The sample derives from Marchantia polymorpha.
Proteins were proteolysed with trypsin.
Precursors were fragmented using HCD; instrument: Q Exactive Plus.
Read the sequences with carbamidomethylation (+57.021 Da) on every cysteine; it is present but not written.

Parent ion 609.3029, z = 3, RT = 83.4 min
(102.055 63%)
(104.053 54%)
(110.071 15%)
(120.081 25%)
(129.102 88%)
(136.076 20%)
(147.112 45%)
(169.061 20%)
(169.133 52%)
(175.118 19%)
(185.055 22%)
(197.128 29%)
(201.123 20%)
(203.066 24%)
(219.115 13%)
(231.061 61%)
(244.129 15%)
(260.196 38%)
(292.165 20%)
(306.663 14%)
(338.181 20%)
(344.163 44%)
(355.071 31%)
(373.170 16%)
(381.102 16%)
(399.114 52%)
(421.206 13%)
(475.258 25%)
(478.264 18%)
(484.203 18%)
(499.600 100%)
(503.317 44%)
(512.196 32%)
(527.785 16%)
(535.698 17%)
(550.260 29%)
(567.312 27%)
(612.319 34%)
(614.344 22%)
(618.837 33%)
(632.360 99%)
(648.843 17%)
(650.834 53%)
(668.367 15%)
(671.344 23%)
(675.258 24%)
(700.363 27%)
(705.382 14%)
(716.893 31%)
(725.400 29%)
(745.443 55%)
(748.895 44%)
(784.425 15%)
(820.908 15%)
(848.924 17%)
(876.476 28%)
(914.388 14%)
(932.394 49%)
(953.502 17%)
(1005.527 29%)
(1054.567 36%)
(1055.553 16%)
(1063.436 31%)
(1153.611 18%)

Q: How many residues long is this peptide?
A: 16 residues long.

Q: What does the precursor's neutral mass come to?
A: 1824.887 Da = 3 × (m/z − 1.00728).

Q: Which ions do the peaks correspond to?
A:
- 499.600: y13(3+)
- 231.061: b2
- 104.053: imm(M)
- 650.834: y11(2+)
- 344.163: internal PVM[Oxidation]
- 748.895: y13(2+)
- 1054.567: y9
- 612.319: y5
- 618.837: y11-CH4SO(2+)
- 716.893: y13-CH4SO(2+)
- 725.400: y6
- 700.363: y12(2+)
- 475.258: y4
- 203.066: a2
- 175.118: y1
- 1153.611: y10
- 953.502: y8
- 527.785: y9(2+)
- 668.367: y12-CH4SO(2+)
- 110.071: imm(H)
- 306.663: y5(2+)

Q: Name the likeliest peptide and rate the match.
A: DDVPVM[Oxidation]VTDILHQATR 0.90
Looks chimeric with: EGNDLYKEMIESGVIK (3+), giving y1 147.112, y2 260.196, y5 503.317, y6 632.360, y7 745.443, y8 876.476, y9 1005.527